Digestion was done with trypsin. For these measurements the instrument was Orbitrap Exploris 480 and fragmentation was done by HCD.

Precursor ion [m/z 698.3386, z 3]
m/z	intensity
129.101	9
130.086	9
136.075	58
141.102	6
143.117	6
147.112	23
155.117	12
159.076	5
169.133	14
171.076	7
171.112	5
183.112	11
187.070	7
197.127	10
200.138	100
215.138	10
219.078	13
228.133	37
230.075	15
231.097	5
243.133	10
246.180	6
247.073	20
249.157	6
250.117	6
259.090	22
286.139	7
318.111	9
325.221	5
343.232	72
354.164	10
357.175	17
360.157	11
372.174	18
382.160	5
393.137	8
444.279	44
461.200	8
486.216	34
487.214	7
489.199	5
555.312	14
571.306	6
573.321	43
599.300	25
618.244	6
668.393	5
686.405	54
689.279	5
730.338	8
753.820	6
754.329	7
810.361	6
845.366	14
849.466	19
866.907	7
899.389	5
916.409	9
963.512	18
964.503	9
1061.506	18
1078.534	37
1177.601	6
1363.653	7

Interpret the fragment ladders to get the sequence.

The precursor at m/z 698.3386, charge 3+, has a neutral mass of 2091.994 Da.

From the C-terminus, the y series, with water plus one proton (19.018) as its origin:
y1 147.112: +128.094 = K
y2 246.180: +99.068 = V
y3 343.232: +97.052 = P
y4 444.279: +101.047 = T
y5 573.321: +129.042 = E
y6 686.405: +113.084 = L/I
y7 849.466: +163.061 = Y
y8 963.512: +114.046 = N
y9 1078.534: +115.022 = D
y10 1177.601: +99.067 = V
Taking the last y ion from MH+ leaves 915.40 = a stretch that the mass alone does not identify

Reading the b ions from the N-terminus, with a proton (1.007) as the start:
b2 228.133: +227.126 = tentatively A + R, or L/I + N, or Q + V, order unknown
b3 357.175: +129.042 = E
b4 486.216: +129.041 = E
b5 599.300: +113.084 = L/I
b6 730.338: +131.038 = M
b7 845.366: +115.028 = D
b8 916.409: +71.043 = A

Sequence with mass gaps: [227.126 Da]EELMDAVDNYLETPVK. Leu and Ile weigh the same, so both are written L.

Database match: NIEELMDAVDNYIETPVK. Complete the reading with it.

Gap 227.126 -> NI (227.127)
Peptide mass: 2092.003 Da (calculated).

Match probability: 99%
Ion assignments:
147.112 y1
246.180 y2
343.232 y3
444.279 y4
573.321 y5
686.405 y6
849.466 y7
963.512 y8
1078.534 y9
1177.601 y10
228.133 b2
357.175 b3
486.216 b4
599.300 b5
730.338 b6
845.366 b7
916.409 b8
129.101 y1-H2O
130.086 y1-NH3
325.221 y3-H2O
555.312 y5-H2O
668.393 y6-H2O
1061.506 y9-NH3
200.138 a2
571.306 a5
143.117 internal AV-CO
159.076 internal DA-CO
169.133 internal PV-CO
171.112 internal AV
187.070 internal DA
197.127 internal PV
215.138 internal IE-CO
219.078 internal MD-CO
230.075 internal DN
231.097 internal ET
243.133 internal IE
247.073 internal MD
259.090 internal EE
286.139 internal DAV
318.111 internal MDA
354.164 internal IEE-H2O
360.157 internal LMD
372.174 internal IEE
393.137 internal DNY
489.199 internal ELMD
136.075 imm. Y